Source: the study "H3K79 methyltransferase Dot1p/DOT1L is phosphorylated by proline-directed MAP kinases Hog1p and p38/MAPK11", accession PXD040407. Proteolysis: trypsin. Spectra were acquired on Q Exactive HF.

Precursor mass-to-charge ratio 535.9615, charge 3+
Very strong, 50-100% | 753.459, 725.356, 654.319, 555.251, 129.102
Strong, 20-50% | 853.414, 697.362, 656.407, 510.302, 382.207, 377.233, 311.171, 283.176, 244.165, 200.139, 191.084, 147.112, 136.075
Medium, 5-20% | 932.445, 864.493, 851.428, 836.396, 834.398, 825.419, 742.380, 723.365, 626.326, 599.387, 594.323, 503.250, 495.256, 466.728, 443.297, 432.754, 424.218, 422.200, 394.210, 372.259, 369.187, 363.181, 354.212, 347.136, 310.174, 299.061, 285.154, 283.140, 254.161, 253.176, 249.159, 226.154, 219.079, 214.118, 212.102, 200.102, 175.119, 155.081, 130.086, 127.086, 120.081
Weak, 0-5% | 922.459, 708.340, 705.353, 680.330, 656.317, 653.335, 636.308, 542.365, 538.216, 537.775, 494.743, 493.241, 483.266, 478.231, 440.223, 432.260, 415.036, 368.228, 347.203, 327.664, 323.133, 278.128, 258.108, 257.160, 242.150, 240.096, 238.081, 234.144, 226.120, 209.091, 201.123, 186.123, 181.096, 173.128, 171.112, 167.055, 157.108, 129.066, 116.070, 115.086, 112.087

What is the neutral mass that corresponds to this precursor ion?
Taking the proton mass 1.00728 off the m/z and then multiplying by 3 gives 1604.863 Da.

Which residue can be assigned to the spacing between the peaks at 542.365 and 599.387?
The gap is 57.022, which matches glycine (G), residue mass 57.021.

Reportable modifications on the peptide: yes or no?
No reportable modification.

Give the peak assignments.
147.112 = y1 +K, 244.165 = y2 +P, 372.259 = y3 +K, 443.297 = y4 +A, 542.365 = y5 +V, 599.387 = y6 +G, 656.407 = y7 +G, 753.459 = y8 +P, 377.233 = y8^2+, 254.161 = b2 +RP, 369.187 = b3 +D, 440.223 = b4 +A, 555.251 = b5 +D, 278.128 = b5^2+, 654.319 = b6 +V, 327.664 = b6^2+, 725.356 = b7 +A, 363.181 = b7^2+, 853.414 = b8 +Q, 129.102 = y1-H2O, 130.086 = y1-NH3, 226.154 = y2-H2O, 864.493 = y9-NH3, 432.754 = y9-NH3^2+, 212.102 = b4-NH3^2+, 636.308 = b6-H2O, 466.728 = b9-H2O^2+, 626.326 = a6, 697.362 = a7, 825.419 = a8, 127.086 = int(PG-CO), 155.081 = int(PG), 171.112 = int(VA), 200.102 = int(AQ), 200.139 = int(AK), 214.118 = int(GGV), 226.120 = int(QP), 283.140 = int(QPG), 285.154 = int(GGVA), 311.171 = int(PGGV), 382.207 = int(PGGVA), 510.302 = int(PGGVAK), 112.087 = R-NH3 immonium

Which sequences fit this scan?
RPDADVAQPGGVAKPK
Match confidence: secure
Probably mixed in: M[Oxidation]AQEVANYK, charge 2, m/z 535.25; its peaks: 219.079 = b2, 310.174 = y2, 347.136 = b3, 424.218 = y3, 495.256 = y4, 594.323 = y5, 723.365 = y6, 851.428 = y7, 922.459 = y8